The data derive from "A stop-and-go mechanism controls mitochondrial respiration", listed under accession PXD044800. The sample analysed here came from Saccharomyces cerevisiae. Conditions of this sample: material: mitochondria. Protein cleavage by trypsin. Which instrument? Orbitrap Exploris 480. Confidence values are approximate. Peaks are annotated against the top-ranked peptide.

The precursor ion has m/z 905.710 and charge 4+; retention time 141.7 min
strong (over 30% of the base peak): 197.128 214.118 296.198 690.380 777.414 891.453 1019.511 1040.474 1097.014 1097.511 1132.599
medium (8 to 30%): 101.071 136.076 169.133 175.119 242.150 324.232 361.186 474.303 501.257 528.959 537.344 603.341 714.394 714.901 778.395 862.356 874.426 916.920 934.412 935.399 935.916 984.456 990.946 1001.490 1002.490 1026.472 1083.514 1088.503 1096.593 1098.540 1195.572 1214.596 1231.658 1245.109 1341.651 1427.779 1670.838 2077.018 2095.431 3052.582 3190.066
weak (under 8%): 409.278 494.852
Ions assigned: {"175.119": "y1 +R", "474.303": "y4 +LSV", "603.341": "y5 +E", "690.380": "y6 +S", "777.414": "y7 +S", "891.453": "y8 +N", "1019.511": "y9 +Q", "1132.599": "y10 +L", "1231.658": "y11 +V", "1427.779": "y13 +PV", "714.394": "y13++", "214.118": "b2 +VN", "361.186": "b3 +F", "935.399": "b16++", "1040.474": "b18++ +PL", "1097.014": "b19++ +I", "874.426": "y8-NH3", "1001.490": "y9-H2O", "1002.490": "y9-NH3", "501.257": "y9-H2O++", "1088.503": "b19-NH3++", "169.133": "internal PV-CO", "197.128": "internal PV", "242.150": "internal LQ", "296.198": "internal PVV", "409.278": "internal IPVV", "101.071": "immonium Q", "136.076": "immonium Y", "1097.511": "b19++ M+1"}
Putative peptide: VNFYDDVDESKSHGEFPLIPVVLQNSSELSVR
Confidence in the match: 90%
PTMs: none
Calculated monoisotopic mass: 3618.7842 Da
Explained intensity: 73%
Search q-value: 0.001
From protein: MICOS complex subunit MIC27 (MIC27, P50945)
Protein's organism: Saccharomyces cerevisiae
Order taken from the database: V1-N2, Y4-F16, P17-L18, P20-V21, L29-V31